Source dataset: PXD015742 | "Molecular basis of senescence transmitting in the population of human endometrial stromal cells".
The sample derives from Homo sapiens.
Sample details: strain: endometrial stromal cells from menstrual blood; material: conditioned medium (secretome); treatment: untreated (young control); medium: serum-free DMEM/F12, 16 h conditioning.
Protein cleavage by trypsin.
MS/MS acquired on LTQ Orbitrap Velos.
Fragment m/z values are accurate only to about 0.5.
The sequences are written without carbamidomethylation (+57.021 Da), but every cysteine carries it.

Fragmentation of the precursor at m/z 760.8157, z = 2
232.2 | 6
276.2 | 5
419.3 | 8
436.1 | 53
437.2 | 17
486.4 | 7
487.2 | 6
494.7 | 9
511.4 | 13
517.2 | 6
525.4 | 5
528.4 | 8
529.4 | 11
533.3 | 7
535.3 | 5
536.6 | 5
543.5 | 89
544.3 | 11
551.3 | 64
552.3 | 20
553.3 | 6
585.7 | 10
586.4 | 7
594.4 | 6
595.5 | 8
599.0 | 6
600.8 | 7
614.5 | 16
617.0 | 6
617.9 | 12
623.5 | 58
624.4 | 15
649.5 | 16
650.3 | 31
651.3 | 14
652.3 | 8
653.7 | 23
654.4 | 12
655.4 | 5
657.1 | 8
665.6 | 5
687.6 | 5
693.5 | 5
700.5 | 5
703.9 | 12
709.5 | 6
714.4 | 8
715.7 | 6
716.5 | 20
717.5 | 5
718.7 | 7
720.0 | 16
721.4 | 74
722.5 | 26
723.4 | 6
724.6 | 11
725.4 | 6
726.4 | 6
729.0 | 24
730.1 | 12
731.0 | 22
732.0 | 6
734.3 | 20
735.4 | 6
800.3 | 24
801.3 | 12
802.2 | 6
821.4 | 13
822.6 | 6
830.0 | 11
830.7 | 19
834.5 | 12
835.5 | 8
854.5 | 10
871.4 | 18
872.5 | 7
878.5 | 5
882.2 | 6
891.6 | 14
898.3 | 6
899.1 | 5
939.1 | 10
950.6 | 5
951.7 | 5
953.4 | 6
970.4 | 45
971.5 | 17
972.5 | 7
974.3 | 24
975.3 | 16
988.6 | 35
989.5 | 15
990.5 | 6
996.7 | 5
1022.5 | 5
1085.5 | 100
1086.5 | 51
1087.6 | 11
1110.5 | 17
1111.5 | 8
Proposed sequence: CDCPPGLAVGM(ox)DGR
Confidence: very high
Modified residues: oxidation on M11 | Elemental formula: C59H97N19O22S3 | Intensity explained: 53% | Bonds covered: 9 of 13 | Source protein: Fibrillin-2 (FBN2, P35556) | Taxon: Homo sapiens | Precursor neutral mass: 1519.617 Da | Residues whose order the peaks leave open: C1-D2, G10-D12, G13-R14
Marked peaks:
y2: 232.2
b2: 276.2
b3: 436.1
b3+i: 437.2
y11²⁺: 543.5
y5: 551.3
y5+i: 552.3
y12²⁺: 623.5
y6: 650.3
y6+i: 651.3
y7: 721.4
y7+i: 722.5
b7: 800.3
b7+i: 801.3
y8: 834.5
y8+i: 835.5
b8: 871.4
b8+i: 872.5
y9: 891.6
b9: 970.4
y10: 988.6
y10+i: 989.5
y11: 1085.5
y11+i: 1086.5